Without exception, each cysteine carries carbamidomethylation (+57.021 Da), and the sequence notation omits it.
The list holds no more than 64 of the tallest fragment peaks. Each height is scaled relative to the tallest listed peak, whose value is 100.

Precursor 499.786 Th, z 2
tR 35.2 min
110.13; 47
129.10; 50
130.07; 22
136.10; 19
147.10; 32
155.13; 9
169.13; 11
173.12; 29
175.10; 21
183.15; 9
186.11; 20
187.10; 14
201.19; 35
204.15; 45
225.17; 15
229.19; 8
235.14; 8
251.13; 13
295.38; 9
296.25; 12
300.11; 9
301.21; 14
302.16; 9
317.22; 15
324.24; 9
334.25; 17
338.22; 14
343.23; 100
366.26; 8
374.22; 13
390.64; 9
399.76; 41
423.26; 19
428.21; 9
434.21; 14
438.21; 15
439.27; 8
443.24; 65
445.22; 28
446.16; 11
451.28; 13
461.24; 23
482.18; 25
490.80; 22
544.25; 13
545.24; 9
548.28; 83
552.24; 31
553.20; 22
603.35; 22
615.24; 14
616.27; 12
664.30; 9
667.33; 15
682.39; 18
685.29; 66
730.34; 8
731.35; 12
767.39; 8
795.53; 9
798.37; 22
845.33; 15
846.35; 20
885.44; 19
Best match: LSLHSSGLGK
ID confidence: 99%
Modifications: none
Calculated monoisotopic mass: 997.5556 Da
Intensity explained: 61%
Bond coverage: 9 of 9
Residues the ladder does not order: none
Annotation: y1 +K = 147.10, y2 +G = 204.15, y3 +L = 317.22, y4 +G = 374.22, y5 +S = 461.24, y6 +S = 548.28, y7 +H = 685.29, y7++ = 343.23, y8 +L = 798.37, y8++ = 399.76, y9 +S = 885.44, y9++ = 443.24, b2 +LS = 201.19, b4 +LH = 451.28, b7 +SSG = 682.39, b8 +L = 795.53, y1-H2O = 129.10, y2-H2O = 186.11, y7-H2O = 667.33, b2-H2O = 183.15, b3-H2O = 296.25, b7-H2O = 664.30, a2 = 173.12, a4 = 423.26, precursor-H2O++ = 490.80, imm(H) = 110.13

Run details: organism=Salmonella phage SPN3US. Experimental condition: material: cells; medium: M9CA medium with glucose. Digestion was done with trypsin. Acquisition was done on Orbitrap Fusion Lumos. Fragment masses are of low resolution, good to about 0.5 m/z.